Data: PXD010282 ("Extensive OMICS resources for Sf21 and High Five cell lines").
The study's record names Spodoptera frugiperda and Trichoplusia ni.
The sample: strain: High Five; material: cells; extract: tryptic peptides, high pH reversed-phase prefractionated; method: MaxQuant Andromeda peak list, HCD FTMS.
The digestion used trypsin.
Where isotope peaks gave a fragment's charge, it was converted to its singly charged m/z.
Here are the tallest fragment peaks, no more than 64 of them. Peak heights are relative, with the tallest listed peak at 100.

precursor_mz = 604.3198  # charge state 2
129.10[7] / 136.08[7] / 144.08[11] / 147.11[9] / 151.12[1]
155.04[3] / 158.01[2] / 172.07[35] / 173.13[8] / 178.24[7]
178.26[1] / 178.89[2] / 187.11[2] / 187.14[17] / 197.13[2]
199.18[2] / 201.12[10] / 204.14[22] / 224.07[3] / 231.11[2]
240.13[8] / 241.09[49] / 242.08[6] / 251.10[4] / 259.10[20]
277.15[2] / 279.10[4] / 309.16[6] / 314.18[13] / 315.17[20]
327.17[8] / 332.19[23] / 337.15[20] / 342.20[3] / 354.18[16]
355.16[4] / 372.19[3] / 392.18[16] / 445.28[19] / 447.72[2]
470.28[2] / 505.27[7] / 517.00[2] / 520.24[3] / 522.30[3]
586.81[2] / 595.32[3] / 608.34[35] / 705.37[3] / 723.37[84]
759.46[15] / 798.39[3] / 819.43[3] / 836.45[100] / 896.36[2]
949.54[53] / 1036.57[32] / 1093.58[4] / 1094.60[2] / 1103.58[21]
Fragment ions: {"y1": 147.11, "y2": 204.14, "y3": 332.19, "y4": 445.28, "y5": 608.34, "y6": 723.37, "y7": 836.45, "y8": 949.54, "y9": 1036.57, "b2": 172.07, "b3": 259.10, "b4": 372.19, "y1-H2O": 129.10, "y2-NH3": 187.11, "y3-H2O": 314.18, "y3-NH3": 315.17, "y7-NH3": 819.43, "b2-NH3": 155.04, "b3-H2O": 241.09, "b3-NH3": 242.08, "b4-H2O": 354.18, "b4-NH3": 355.16, "a2": 144.08, "a3": 231.11, "prec-H2O++": 595.32, "int(SL-CO)": 173.13, "int(SL)": 201.12, "int(DY-CO)": 251.10, "int(YL)": 277.15, "int(DY)": 279.10, "int(LLD)": 342.20, "int(LDY)": 392.18, "int(LLDY)": 505.27, "int(DYLQ)": 520.24, "imm. Y": 136.08}
Call: NGSLLDYLQGK
Estimated confidence: 99%
Monoisotopic mass: 1206.6245 Da | Explained intensity: 82% | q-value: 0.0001 | Measured neutral mass: 1206.625 Da | Order not fixed by the main ion series: N1-G2